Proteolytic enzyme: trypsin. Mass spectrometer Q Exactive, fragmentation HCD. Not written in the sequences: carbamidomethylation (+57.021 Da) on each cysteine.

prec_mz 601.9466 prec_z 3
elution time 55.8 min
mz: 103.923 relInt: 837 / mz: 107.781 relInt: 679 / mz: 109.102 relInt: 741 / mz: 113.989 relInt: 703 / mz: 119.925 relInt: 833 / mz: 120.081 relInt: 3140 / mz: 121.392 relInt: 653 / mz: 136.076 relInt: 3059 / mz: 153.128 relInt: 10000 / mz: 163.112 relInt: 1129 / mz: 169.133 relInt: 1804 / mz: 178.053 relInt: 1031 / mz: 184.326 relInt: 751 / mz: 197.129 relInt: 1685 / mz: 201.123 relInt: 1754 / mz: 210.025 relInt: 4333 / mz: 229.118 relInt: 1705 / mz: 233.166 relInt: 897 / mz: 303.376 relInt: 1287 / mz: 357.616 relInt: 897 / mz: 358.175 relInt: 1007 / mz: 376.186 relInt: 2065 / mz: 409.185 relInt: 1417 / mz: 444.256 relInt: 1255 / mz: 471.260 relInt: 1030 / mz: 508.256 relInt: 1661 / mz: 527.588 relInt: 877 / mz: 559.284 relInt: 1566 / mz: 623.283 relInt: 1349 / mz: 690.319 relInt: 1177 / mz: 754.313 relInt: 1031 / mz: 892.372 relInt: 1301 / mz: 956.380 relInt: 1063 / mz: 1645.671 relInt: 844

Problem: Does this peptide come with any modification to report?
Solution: Reportable modification: yes; oxidation on M14.

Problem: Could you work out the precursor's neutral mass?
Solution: 1802.818 Da = 3 × (m/z − 1.00728).

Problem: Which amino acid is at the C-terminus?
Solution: Arginine, R.

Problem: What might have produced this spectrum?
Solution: EVFIPVYSDMDVSM(ox)R
Confidence: near certain
Alternative assignments: none

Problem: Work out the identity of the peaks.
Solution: 120.081 is F immonium, 136.076 is Y immonium, 201.123 is a2, 229.118 is b2, 358.175 is b3-18, 376.186 is b3, 409.185 is y3, 444.256 is y4-64, 471.260 is b4-18, 508.256 is y4, 559.284 is y5-64, 623.283 is y5, 690.319 is y6-64, 754.313 is y6, 956.380 is y8

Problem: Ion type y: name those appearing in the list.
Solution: y3, y4, y5, y6 and y8.